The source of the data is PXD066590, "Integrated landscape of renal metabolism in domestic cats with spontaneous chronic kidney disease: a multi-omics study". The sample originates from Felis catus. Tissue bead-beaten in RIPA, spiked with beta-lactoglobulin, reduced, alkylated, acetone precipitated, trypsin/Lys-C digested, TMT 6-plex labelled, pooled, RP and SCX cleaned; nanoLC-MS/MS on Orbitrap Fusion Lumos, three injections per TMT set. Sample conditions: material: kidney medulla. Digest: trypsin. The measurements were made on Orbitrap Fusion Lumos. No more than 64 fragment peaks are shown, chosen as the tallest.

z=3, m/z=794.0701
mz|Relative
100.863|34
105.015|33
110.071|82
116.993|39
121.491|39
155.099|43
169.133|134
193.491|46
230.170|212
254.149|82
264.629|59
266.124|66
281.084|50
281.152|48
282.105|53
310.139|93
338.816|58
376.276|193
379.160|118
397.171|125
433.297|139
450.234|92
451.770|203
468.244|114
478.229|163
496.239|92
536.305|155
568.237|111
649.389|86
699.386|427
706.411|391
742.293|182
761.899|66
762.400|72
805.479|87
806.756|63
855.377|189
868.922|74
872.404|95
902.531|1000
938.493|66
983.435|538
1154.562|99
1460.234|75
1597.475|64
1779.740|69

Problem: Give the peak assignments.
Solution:
y6	902.53
b9	983.44
y11^2	699.39
y4	706.41
whole tag	230.17
y6^2	451.77
y1	376.28
b8	855.38
b7	742.29
y2	536.31
int(PPDS)	397.17
int(PPD)	310.14
int(PPDSV)	496.24
y5	805.48
y3	649.39
int(PVG)	254.15
immonium H	110.07
b2	266.12

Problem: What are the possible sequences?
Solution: {"HQASSC[Carbamidomethyl]ALQPPDSVPVGLC[Carbamidomethyl]K[TMT6plex]": "secure, 99%"}

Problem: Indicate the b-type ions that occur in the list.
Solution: b2, b7, b8 and b9.

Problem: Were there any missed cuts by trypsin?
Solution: None present.

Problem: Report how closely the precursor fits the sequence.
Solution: Theoretical m/z = 794.0699, thus error = +0.3 ppm.

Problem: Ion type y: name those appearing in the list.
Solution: y1, y2, y3, y4, y5, y6 and y11.